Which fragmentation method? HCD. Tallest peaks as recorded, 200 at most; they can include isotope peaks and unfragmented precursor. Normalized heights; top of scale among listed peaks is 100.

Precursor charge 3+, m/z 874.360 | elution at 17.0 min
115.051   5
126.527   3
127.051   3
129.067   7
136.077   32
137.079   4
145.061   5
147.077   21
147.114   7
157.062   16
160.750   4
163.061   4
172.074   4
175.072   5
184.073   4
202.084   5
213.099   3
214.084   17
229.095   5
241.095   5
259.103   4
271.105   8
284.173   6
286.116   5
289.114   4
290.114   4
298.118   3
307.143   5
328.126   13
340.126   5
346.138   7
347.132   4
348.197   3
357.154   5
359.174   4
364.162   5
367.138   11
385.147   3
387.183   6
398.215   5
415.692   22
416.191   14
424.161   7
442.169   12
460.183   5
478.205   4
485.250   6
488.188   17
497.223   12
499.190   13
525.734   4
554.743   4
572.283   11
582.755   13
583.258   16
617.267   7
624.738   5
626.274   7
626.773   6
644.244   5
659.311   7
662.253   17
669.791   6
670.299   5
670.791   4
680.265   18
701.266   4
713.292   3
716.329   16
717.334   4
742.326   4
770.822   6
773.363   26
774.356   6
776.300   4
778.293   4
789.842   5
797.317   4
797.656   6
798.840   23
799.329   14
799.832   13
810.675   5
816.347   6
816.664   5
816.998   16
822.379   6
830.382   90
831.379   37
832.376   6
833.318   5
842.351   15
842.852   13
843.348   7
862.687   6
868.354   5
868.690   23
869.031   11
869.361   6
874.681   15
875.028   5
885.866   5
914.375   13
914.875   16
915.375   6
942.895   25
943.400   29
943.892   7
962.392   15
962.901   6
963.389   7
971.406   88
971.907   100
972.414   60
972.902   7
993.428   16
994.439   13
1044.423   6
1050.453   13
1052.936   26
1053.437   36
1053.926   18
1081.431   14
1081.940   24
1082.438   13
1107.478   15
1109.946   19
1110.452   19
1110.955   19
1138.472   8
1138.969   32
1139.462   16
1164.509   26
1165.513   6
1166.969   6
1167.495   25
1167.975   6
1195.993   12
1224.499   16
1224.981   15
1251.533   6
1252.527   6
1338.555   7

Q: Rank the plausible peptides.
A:
- SSGGGGGGYGGGSSGGGSSSGGGYGGGSSSGGHK (99%)

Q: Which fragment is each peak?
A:
- 971.907: y25^2+ isotope
- 830.382: y10
- 971.406: y25^2+
- 972.414: y25^2+ 2nd isotope
- 831.379: y10 isotope
- 1053.437: y26^2+ isotope
- 136.077: Y immonium
- 943.400: y24^2+ isotope
- 773.363: y9
- 1052.936: y26^2+
- 1164.509: y14
- 942.895: y24^2+
- 1081.940: y27^2+ isotope
- 868.690: p-NH3^3+
- 798.840: y20^2+
- 415.692: y10^2+
- 147.077: a2
- 1110.452: y28^2+ isotope
- 1109.946: y28^2+
- 1110.955: y28^2+ 2nd isotope
- 680.265: b9
- 662.253: b9-H2O
- 214.084: b3-H2O
- 157.062: b2-H2O
- 583.258: y14^2+ isotope
- 716.329: y8
- 914.875: y23^2+ isotope
- 993.428: y11
- 1107.478: y13
- 842.351: y21^2+
- 962.392: y25-H2O^2+
- 1081.431: y27^2+
- 416.191: y10^2+ isotope
- 1050.453: y12
- 842.852: y21^2+ isotope
- 1082.438: y27^2+ 2nd isotope
- 914.375: y23^2+
- 499.190: b8-H2O
- 582.755: y14^2+
- 994.439: y11 isotope
- 328.126: b5-H2O
- 442.169: b7-H2O
- 497.223: y11^2+
- 572.283: y6
- 869.031: p-NH3^3+ isotope
- 271.105: b4-H2O
- 1138.472: y29^2+
- 626.274: y15^2+
- 346.138: b5
- 1338.555: y16
- 659.311: y7
- 843.348: y21^2+ 2nd isotope
- 147.114: y1
- 617.267: y15-H2O^2+
- 1251.533: y15
- 962.901: y25-H2O^2+ isotope
- 1044.423: y26-NH3^2+
- 832.376: y10 2nd isotope
- 284.173: y2
- 485.250: y5
- 915.375: y23^2+ 2nd isotope
- 1166.969: y30^2+
- 626.773: y15^2+ isotope
- 1252.527: y15 isotope
- 869.361: p-NH3^3+ 2nd isotope
- 387.183: y9^2+
- 1165.513: y14 isotope
- 669.791: y16^2+
- 868.354: p-H2O^3+
- 175.072: b2
- 202.084: int SGG
- 885.866: y22^2+
- 229.095: int GGGG
- 789.842: y20-H2O^2+
- 398.215: y4
- 145.061: int SG
- 460.183: b7
- 115.051: int GG
- 833.318: b12-H2O
- 717.334: y8 isotope
- 525.734: y12^2+
- 289.114: b4
- 137.079: Y immonium isotope
- 259.103: int SGGG
- 184.073: int SGG-H2O
- 776.300: b11-H2O
- 172.074: int GGG
- 127.051: int SG-H2O
- 713.292: y17^2+
- 385.147: b6-H2O

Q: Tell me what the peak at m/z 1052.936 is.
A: m/z 1052.936 = y26^2+; the last 26 residues (YGGGSSGGGSSSGGGYGGGSSSGGHK), charge 2+.

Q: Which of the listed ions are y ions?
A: y1, y2, y4, y5, y6, y7, y8, y9, y10, y11, y12, y13, y14, y15, y16, y17, y20, y21, y22, y23, y24, y25, y26, y27, y28, y29 and y30.